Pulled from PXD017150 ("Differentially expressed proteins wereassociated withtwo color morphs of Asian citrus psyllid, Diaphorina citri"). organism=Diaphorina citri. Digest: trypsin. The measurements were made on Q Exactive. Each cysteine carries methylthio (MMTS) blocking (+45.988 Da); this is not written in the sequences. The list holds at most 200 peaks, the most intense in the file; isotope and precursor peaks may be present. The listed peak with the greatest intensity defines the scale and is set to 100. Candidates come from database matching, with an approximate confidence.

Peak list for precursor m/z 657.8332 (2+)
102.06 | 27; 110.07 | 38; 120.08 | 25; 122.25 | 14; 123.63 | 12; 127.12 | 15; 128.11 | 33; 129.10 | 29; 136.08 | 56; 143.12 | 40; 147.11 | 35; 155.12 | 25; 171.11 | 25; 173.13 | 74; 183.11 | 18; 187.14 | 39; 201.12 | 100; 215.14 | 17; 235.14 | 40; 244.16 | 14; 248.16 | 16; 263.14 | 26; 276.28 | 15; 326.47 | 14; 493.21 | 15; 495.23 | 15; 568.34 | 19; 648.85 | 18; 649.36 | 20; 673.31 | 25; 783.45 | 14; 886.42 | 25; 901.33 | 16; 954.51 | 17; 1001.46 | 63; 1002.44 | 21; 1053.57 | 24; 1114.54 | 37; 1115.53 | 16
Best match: VTIDNVDYFTK, high
Theoretical neutral mass: 1313.6503 Da; Precursor error: +1.2 ppm; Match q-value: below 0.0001; From protein: LOW QUALITY PROTEIN: twitchin-like (LOC103512392, A0A3Q0IZK0); Protein's organism: Diaphorina citri; Measured neutral mass: 1313.652 Da; Residues whose order the peaks leave open: V1-T2, N5-V6, D7-F9
Peak labels: [(120.08, "imm F"), (129.10, "y1-H2O+"), (136.08, "imm Y"), (147.11, "y1+"), (173.13, "a2+"), (183.11, "b2-H2O+"), (187.14, "int. TI-CO"), (201.12, "b2+"), (215.14, "int. TI"), (248.16, "y2+"), (673.31, "y5+"), (886.42, "y7+"), (1001.46, "y8+"), (1114.54, "y9+")]